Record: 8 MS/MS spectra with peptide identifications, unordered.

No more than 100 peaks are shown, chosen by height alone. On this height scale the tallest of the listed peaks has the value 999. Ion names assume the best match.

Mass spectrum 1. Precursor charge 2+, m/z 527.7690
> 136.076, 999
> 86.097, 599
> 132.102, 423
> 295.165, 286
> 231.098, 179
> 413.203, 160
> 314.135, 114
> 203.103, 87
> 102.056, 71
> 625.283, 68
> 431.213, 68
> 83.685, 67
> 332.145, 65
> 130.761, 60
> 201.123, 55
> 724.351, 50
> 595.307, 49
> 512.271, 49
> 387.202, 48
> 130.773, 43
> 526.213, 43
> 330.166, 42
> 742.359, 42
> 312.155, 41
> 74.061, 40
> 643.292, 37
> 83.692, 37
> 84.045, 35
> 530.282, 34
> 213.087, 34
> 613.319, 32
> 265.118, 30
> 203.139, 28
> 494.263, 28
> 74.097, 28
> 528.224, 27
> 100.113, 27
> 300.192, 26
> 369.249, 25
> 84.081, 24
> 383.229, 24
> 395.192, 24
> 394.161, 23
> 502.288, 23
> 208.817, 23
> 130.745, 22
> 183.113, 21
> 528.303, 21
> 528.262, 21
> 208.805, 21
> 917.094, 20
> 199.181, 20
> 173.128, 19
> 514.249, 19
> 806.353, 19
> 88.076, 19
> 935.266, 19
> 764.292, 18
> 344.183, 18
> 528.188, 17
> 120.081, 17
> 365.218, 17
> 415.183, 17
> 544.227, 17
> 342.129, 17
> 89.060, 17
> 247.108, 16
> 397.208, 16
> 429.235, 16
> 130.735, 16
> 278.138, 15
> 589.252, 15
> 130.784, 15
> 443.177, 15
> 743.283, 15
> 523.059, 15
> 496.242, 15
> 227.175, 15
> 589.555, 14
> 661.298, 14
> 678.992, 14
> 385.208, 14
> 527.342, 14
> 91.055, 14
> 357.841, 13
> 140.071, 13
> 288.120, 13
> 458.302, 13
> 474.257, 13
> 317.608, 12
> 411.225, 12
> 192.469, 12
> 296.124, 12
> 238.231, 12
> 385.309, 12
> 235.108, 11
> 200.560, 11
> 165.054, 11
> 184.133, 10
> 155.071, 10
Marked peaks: 74.06 a1, 84.05 E-H2O immonium, 86.10 L/I immonium, 102.06 E immonium, 132.10 y1, 136.08 Y immonium, 173.13 internal TV-CO, 183.11 internal TV-H2O, 201.12 internal TV, 203.10 a2, 213.09 b2-H2O, 231.10 b2, 295.17 y2, 300.19 internal TVV, 312.16 internal ETV-H2O, 314.14 b3-H2O, 330.17 internal ETV, 332.15 b3, 394.16 internal TEY, 413.20 b4-H2O, 429.24 internal ETVV, 431.21 b4, 502.29 a5, 512.27 b5-H2O, 530.28 b5, 613.32 b6-H2O, 742.36 b7-H2O
Proposed peptide: TETVVTEYL (confidence 0.99)
Share of listed intensity explained: 69%
Cleavages seen: 6 of 8
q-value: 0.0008
Organism: Homo sapiens
Precursor neutral mass: 1053.523 Da

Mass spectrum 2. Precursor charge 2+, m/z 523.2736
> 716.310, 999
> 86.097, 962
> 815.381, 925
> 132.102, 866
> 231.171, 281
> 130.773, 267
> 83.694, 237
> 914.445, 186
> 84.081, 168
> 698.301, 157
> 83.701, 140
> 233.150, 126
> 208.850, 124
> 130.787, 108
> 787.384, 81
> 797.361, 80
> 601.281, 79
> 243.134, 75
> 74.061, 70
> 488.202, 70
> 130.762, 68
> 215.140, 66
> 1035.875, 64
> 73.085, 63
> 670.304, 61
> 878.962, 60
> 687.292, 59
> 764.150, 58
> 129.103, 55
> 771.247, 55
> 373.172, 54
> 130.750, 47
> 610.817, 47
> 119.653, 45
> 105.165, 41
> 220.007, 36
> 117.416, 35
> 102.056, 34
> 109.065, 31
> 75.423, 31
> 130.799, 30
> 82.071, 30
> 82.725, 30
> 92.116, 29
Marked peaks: 84.08 K-NH3 immonium, 86.10 L/I immonium, 102.06 E immonium, 132.10 y1, 231.17 y2, 373.17 b3, 488.20 b4, 601.28 b5, 698.30 b6-H2O, 716.31 b6, 787.38 a7, 797.36 b7-H2O, 815.38 b7, 914.45 b8
Proposed peptide: KEDDLDVVL (confidence 0.99)
Share of listed intensity explained: 69%
Cleavages seen: 6 of 8
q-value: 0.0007
Organism: Homo sapiens
Precursor neutral mass: 1044.533 Da

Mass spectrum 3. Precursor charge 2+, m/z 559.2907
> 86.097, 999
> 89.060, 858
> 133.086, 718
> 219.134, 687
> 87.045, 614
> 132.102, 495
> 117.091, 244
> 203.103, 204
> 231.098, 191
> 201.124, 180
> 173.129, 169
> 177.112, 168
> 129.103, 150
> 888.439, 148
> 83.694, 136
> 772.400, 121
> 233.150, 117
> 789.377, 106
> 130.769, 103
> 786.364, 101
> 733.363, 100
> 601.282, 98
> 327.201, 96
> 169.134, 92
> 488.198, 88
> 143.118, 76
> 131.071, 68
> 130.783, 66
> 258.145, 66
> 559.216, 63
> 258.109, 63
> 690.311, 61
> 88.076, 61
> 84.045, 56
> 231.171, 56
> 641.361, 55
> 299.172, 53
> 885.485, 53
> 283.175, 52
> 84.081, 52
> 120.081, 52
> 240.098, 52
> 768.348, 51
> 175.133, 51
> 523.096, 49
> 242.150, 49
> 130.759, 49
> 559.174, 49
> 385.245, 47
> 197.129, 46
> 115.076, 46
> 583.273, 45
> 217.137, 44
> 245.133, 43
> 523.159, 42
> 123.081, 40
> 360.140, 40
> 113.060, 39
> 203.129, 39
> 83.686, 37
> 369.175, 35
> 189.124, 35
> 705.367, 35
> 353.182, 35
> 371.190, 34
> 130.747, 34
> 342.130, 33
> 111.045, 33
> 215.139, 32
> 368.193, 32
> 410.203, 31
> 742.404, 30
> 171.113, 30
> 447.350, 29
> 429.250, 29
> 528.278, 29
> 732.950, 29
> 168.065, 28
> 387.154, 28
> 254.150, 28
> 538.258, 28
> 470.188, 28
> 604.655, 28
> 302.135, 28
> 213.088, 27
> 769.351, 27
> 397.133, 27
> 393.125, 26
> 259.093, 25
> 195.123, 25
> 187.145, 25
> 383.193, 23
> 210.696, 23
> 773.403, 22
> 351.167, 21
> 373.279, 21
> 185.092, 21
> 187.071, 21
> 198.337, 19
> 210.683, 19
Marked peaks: 84.05 E-H2O immonium, 86.10 L/I immonium, 132.10 y1, 201.12 y2-H2O, 203.10 a2, 213.09 b2-H2O, 219.13 y2, 231.10 b2, 258.15 internal GLS, 299.17 internal LQG, 342.13 b3-H2O, 353.18 internal EQL-H2O, 360.14 b3, 371.19 internal EQL, 387.15 internal EEQ, 470.19 b4-H2O, 488.20 b4, 583.27 b5-H2O, 601.28 b5, 768.35 b7-H2O, 769.35 b7-H2O iso1, 786.36 b7
Proposed peptide: TEEQLQGLSL (confidence 0.99)
Share of listed intensity explained: 36%
Cleavages seen: 7 of 9
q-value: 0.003
Organism: Homo sapiens
Precursor neutral mass: 1116.567 Da

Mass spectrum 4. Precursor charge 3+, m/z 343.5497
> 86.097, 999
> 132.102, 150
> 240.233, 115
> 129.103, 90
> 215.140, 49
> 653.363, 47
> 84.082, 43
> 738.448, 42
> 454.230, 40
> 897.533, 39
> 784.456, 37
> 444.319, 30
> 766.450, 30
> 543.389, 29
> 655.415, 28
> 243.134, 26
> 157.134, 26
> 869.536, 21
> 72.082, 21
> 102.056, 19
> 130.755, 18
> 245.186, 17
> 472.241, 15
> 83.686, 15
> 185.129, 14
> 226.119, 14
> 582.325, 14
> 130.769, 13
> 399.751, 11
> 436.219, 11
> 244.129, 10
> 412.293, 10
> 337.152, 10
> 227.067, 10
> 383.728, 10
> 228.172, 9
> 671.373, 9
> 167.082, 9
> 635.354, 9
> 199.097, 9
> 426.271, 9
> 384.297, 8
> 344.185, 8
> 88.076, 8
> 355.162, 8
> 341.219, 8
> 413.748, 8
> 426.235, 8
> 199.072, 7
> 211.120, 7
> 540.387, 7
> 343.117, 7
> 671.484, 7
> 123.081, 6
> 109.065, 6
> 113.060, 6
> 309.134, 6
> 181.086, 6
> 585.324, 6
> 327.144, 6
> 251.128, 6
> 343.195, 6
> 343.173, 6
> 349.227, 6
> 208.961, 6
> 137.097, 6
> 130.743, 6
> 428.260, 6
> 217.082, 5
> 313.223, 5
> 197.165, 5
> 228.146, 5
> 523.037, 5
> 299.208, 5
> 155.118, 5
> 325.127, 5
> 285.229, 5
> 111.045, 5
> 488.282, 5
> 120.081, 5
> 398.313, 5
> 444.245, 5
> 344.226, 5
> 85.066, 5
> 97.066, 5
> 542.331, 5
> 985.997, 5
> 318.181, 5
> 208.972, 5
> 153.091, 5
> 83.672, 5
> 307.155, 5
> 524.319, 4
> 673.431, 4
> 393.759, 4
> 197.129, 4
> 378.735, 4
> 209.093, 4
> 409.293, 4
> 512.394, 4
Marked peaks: 72.08 V immonium, 84.08 K-NH3 immonium, 86.10 L/I immonium, 102.06 E immonium, 132.10 y1, 157.13 internal AL-CO, 185.13 internal AL, 215.14 a2, 228.17 internal KV, 243.13 b2, 244.13 internal DK, 245.19 y2, 299.21 internal VKA, 313.22 internal KAL, 343.20 internal DKV, 383.73 b7-H2O++, 393.76 y7++, 412.29 internal VKAL, 444.32 y4, 472.24 internal EDKV, 543.39 y5, 585.32 b5, 671.48 y6, 766.45 b7-H2O, 784.46 b7, 897.53 b8
Proposed peptide: IEDKVKALL (confidence 0.99)
Share of listed intensity explained: 66%
Cleavages seen: 6 of 8
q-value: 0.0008
Organism: Homo sapiens
Precursor neutral mass: 1027.627 Da

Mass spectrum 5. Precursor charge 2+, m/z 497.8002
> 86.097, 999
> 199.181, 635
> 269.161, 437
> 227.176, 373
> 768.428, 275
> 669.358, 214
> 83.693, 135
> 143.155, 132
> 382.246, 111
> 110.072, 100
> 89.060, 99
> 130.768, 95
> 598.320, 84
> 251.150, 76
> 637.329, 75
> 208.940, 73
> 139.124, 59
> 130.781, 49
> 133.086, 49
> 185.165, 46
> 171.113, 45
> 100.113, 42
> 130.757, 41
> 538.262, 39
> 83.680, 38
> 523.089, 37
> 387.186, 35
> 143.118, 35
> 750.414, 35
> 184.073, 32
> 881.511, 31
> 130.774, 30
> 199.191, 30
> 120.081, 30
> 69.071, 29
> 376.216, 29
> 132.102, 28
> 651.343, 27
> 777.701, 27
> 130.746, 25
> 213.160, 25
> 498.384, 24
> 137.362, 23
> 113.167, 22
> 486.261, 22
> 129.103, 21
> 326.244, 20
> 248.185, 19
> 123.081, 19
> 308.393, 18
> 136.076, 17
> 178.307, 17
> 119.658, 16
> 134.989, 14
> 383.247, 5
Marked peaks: 86.10 L/I immonium, 110.07 H immonium, 132.10 y1, 143.12 internal VA-CO, 171.11 internal VA, 185.17 internal LV-CO, 199.18 a2, 213.16 internal LV, 227.18 b2, 251.15 y2-H2O, 269.16 y2, 326.24 b3, 382.25 y3, 383.25 y3 iso1, 387.19 internal VATD, 598.32 y5, 651.34 y6-H2O, 669.36 y6, 750.41 y7-H2O, 768.43 y7, 881.51 y8
Proposed peptide: ILVATDIHL (confidence 0.99)
Share of listed intensity explained: 72%
Cleavages seen: 7 of 8
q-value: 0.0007
Organism: Homo sapiens
Precursor neutral mass: 993.586 Da

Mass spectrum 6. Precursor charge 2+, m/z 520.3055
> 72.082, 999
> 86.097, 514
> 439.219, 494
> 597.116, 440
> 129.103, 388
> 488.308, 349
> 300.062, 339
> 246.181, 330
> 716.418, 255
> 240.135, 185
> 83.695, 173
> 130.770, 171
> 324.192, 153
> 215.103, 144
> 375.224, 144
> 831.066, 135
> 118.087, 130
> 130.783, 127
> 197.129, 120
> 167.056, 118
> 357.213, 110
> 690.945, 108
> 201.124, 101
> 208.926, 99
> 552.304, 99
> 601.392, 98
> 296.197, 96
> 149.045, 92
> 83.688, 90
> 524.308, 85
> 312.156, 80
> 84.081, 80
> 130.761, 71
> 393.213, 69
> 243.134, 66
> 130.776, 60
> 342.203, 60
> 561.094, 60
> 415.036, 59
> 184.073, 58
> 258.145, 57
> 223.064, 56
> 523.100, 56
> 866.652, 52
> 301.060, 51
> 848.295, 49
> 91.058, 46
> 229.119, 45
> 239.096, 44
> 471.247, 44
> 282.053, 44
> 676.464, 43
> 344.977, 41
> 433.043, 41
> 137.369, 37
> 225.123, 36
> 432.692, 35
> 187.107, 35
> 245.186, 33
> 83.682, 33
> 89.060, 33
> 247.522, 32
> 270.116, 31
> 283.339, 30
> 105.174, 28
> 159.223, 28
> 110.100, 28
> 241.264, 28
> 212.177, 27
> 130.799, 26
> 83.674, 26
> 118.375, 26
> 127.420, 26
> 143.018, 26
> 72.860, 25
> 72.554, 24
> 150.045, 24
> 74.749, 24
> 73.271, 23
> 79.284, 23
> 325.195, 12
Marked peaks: 72.08 V immonium, 84.08 K-NH3 immonium, 86.10 L/I immonium, 118.09 y1, 187.11 internal VD-CO, 197.13 a2, 201.12 internal DI-CO, 215.10 internal VD, 225.12 b2, 229.12 internal DI, 240.14 internal EK-H2O, 243.13 internal IE, 246.18 y2, 258.15 internal EK, 296.20 a3, 324.19 b3, 325.20 b3 iso1, 342.20 internal DII, 357.21 y3-H2O, 375.22 y3, 439.22 b4, 471.25 internal DIIE, 488.31 y4, 524.31 a5, 552.30 b5, 601.39 y5, 716.42 y6
Proposed peptide: (-17.03)-QLVDIIEKV (confidence 0.99)
Share of listed intensity explained: 55%
Cleavages seen: 7 of 8
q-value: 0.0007
Organism: Homo sapiens
Precursor neutral mass: 1038.596 Da

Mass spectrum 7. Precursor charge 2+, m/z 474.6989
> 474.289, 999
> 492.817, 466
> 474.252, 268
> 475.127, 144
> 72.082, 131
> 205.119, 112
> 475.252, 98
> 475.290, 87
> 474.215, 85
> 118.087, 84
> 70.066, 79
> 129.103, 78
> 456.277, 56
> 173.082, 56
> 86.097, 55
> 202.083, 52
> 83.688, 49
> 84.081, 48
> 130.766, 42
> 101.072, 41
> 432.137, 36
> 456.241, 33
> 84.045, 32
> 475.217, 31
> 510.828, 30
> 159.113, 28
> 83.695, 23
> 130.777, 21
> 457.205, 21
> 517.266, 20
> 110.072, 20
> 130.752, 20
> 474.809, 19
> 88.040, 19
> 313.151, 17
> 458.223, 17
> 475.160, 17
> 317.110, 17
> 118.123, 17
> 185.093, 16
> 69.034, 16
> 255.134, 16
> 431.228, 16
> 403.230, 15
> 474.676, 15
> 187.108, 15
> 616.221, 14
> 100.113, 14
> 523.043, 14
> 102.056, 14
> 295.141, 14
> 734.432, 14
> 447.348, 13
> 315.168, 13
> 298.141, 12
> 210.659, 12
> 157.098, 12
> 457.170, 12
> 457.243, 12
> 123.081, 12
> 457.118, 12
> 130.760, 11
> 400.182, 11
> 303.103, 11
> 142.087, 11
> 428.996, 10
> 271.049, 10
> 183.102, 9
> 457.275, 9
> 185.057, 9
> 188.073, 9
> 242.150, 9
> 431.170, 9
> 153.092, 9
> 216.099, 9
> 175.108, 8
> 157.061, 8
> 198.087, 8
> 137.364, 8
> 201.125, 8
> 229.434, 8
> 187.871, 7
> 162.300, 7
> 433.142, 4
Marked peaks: 70.07 P immonium, 72.08 V immonium, 84.05 Q-NH3 immonium, 88.04 D immonium, 101.07 Q immonium, 118.09 y1, 185.06 b2-NH3, 187.11 y2-H2O, 202.08 b2, 205.12 y2, 295.14 internal PSQ-H2O, 313.15 internal PSQ, 315.17 y3-H2O, 317.11 b3, 400.18 internal PSQS, 432.14 b4, 433.14 b4 iso1, 517.27 y5, 616.22 b6
Proposed peptide: SNDDPSQSV (confidence 0.99)
Share of listed intensity explained: 18%
Cleavages seen: 6 of 8
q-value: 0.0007
Organism: Homo sapiens
Precursor neutral mass: 947.383 Da

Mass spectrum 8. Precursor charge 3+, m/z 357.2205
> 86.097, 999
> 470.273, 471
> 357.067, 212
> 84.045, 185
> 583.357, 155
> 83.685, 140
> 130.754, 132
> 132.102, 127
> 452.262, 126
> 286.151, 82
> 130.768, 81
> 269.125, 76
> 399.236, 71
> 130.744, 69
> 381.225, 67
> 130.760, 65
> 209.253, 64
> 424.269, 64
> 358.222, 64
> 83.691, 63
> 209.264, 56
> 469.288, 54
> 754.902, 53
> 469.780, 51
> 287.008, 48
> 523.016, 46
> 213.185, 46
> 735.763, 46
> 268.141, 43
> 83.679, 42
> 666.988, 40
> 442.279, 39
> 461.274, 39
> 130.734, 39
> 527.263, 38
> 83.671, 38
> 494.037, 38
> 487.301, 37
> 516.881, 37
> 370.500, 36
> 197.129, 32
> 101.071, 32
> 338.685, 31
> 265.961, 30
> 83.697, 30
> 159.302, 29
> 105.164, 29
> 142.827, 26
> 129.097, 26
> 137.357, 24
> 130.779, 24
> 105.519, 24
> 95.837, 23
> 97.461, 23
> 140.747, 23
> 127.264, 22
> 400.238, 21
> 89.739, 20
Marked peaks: 84.05 E-H2O immonium, 86.10 L/I immonium, 101.07 Q immonium, 132.10 y1, 268.14 b2-H2O, 269.13 b2-NH3, 286.15 b2, 381.23 b3-H2O, 399.24 b3, 400.24 b3 iso1, 442.28 a4, 452.26 b4-H2O, 469.29 y4-H2O, 469.78 b8++, 470.27 b4, 487.30 y4, 583.36 b5
Proposed peptide: ERLAIRAQL (confidence 0.99)
Share of listed intensity explained: 57%
Cleavages seen: 5 of 8
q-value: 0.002
Organism: Homo sapiens
Precursor neutral mass: 1068.640 Da

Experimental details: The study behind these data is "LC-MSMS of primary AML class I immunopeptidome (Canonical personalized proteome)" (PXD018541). The sample is from Homo sapiens. The peptides went into the measurement without being digested by a protease. Data were collected on Q Exactive HF.